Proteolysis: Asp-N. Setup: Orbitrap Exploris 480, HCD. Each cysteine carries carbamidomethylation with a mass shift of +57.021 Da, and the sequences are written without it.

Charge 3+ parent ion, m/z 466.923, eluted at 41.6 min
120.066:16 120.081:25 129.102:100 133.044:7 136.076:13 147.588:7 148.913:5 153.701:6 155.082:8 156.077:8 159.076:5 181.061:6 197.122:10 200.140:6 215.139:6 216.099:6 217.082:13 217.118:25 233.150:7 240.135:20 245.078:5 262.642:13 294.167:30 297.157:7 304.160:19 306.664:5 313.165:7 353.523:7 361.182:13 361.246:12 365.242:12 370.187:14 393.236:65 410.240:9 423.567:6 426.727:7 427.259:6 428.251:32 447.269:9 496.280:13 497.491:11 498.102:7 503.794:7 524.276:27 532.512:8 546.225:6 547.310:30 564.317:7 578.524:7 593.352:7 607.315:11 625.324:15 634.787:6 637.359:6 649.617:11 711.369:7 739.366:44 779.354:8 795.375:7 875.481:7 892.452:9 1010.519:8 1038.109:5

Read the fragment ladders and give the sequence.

The uncharged mass of the precursor at m/z 466.923 (3+) is 1397.747 Da.

y series, read from the C-terminus, starting from water plus a proton (19.018):
y1 120.066: +101.048 = T
y2 233.150: +113.084 = L/I
y3 361.246: +128.096 = K
y 547.310: +186.064 = possibly W, or A + D, or E + G
y 875.481: +328.171 = residues not identified by this step
Subtract the last y ion from the whole peptide (MH+): 523.27 = residues not identified by this step

b series, read from the N-terminus, beginning at a proton (1.007):
b2 294.167: +293.160 = possibly H + R
b3 393.236: +99.069 = V
b4 524.276: +131.040 = M
b5 625.324: +101.048 = T
b6 739.366: +114.042 = N

Across the two ladders, b 739.366 to the complement of y 547.310: 113.09 = L/I

Sequence with mass gaps: [293.160]VMTNL[186.064]KLT. L = Leu or Ile.

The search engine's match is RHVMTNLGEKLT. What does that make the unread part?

293.160 Da is RH, whose residues add up to 293.160.
186.064 Da is GE, whose residues add up to 186.064.
The whole peptide comes to 1397.745 Da, against 1397.747 measured.

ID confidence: near certain
Annotated peaks: 120.066 y1 | 233.150 y2 | 361.246 y3 | 547.310 y5 | 875.481 y8 | 294.167 b2 | 147.588 b2++ | 393.236 b3 | 197.122 b3++ | 524.276 b4 | 262.642 b4++ | 625.324 b5 | 313.165 b5++ | 739.366 b6 | 370.187 b6++ | 426.727 b7++ | 215.139 y2-H2O | 607.315 b5-H2O | 304.160 b5-H2O++ | 361.182 b6-H2O++ | 892.452 b8-NH3 | 365.242 a3 | 496.280 a4 | 711.369 a6 | 216.099 internal-TN | 428.251 internal-LGEK